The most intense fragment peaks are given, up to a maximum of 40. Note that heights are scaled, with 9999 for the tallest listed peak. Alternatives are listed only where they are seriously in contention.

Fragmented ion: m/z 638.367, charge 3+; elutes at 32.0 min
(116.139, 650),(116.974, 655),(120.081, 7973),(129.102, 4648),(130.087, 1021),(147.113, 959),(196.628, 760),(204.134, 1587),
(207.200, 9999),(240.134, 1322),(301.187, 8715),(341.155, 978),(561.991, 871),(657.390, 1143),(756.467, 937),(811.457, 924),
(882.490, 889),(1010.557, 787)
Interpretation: KALQQLEAAGFVEKVPGK - high
Modified residues: none | Share of listed intensity explained: 66% | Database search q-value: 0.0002 | Protein match: Small ribosomal subunit protein eS19 (rps19e, A0A5C0XPG1) | Position in protein: 100-117 | Residues the ladder does not order: K1-E7, A9-G10, E13-V15
Identified fragments:
- 147.113: y1+
- 204.134: y2+
- 301.187: y3+
- 657.390: y6+
- 756.467: y7+
- 811.457: b7+
- 882.490: b8+
- 1010.557: b10+
- 129.102: y1-H2O+
- 130.087: y1-NH3+
- 120.081: F immonium

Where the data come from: Biological source: Pyrococcus furiosus. The sample: strain: HisOnly; material: His-tag affinity eluate from cell lysate; genotype: plasmid expressing 6xHis-tag only; treatment: pulldown bait: His-tag only (control); time: 12 hours growth; medium: half-strength SME with yeast extract, peptone, pyruvate; setting: 95 °C, anaerobic. The protease used was trypsin. The mass spectrometer used for acquisition was Q Exactive HF.